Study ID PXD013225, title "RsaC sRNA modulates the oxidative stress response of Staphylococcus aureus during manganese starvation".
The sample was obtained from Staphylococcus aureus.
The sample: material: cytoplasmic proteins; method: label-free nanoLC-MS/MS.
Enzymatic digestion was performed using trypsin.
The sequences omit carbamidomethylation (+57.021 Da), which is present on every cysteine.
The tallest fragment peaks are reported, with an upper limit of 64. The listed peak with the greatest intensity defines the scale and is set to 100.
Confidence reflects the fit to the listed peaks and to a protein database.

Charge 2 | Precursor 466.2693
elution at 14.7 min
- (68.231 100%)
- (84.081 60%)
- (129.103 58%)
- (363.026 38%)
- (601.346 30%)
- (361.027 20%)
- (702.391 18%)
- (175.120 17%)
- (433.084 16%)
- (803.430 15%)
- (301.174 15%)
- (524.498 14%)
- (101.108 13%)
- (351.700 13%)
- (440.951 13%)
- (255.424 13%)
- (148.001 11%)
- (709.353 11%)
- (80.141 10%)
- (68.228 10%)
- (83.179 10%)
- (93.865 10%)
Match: KTTPSNKR 99%
Mods: none
Formula: C38H70N14O13
Intensity explained: 35%
Bond coverage: 4 of 7
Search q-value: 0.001
Peak annotations:
mz,ion
84.081,imm. K-NH3
101.108,a1+
175.120,y1+
301.174,y5++
351.700,y6++
601.346,y5+
702.391,y6+
803.430,y7+